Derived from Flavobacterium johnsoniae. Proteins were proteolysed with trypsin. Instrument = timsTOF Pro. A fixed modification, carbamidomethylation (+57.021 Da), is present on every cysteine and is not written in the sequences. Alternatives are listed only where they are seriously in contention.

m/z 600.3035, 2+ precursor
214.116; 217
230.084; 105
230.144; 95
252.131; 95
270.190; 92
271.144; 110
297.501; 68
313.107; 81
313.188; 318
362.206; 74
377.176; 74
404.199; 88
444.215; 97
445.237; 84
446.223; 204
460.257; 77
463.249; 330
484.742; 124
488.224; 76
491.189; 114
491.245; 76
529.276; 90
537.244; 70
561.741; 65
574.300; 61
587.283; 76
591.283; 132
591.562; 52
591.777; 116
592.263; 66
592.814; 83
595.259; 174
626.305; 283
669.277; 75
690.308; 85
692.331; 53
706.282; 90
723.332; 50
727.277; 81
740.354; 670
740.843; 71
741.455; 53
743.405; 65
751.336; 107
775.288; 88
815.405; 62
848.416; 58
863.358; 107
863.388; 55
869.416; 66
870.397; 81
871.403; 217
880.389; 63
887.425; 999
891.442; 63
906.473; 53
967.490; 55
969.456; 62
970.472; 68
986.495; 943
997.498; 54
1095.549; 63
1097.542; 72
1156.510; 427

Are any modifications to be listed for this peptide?
None to report.

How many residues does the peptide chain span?
Peptide length = 10 residues.

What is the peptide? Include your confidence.
NVVFNYTNTK
Confidence in the match: 99%
Next best: none close

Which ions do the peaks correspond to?
- y3, 362.206
- y4, 463.249
- y5, 626.305
- y6, 740.354
- y7, 887.425
- y7++, 444.215
- y8, 986.495
- b2, 214.116
- b3, 313.188
- b4, 460.257
- b5, 574.300
- y4-H2O, 445.237
- y4-NH3, 446.223
- y6-NH3, 723.332
- y7-H2O, 869.416
- y7-NH3, 870.397
- y8-NH3, 969.456
- y8-H2O++, 484.742

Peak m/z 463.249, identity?
The identity of the m/z 463.249 peak is y4: the last 4 residues (TNTK), charge 1+.

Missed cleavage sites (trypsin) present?
No, none.

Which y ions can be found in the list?
y3, y4, y5, y6, y7 and y8.

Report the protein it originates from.
SusC-like TonB-dependent receptor (Fjoh_0403, A5FMY7), residues 377 to 386.